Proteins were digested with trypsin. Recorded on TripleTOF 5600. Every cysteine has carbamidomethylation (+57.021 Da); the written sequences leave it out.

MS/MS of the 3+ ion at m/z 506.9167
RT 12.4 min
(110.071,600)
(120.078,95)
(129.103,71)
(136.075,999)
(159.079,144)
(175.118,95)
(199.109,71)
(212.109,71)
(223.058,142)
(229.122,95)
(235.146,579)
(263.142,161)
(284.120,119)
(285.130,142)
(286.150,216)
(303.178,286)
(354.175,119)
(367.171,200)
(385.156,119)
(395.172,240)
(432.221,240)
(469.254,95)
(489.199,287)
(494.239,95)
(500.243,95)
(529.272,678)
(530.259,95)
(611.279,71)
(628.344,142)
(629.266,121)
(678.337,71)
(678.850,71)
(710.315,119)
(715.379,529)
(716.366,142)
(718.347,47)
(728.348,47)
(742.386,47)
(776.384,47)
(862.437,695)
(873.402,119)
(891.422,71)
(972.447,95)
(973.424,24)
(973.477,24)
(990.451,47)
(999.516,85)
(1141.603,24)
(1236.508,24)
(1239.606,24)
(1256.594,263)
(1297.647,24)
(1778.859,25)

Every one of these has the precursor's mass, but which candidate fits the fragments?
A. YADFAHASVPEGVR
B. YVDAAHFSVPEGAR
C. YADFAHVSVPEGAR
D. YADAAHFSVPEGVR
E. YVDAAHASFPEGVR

(B)

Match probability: 99%
Explained peaks: 110.07 (H immonium); 120.08 (F immonium); 136.08 (Y immonium); 175.12 (y1); 235.15 (a2); 263.14 (b2); 286.15 (y3-NH3); 303.18 (y3); 432.22 (y4); 529.27 (y5); 628.34 (y6); 678.34 (y13 2+); 715.38 (y7); 862.44 (y8); 873.40 (b8-H2O); 972.45 (b9-H2O); 990.45 (b9); 999.52 (y9); 1256.59 (y12)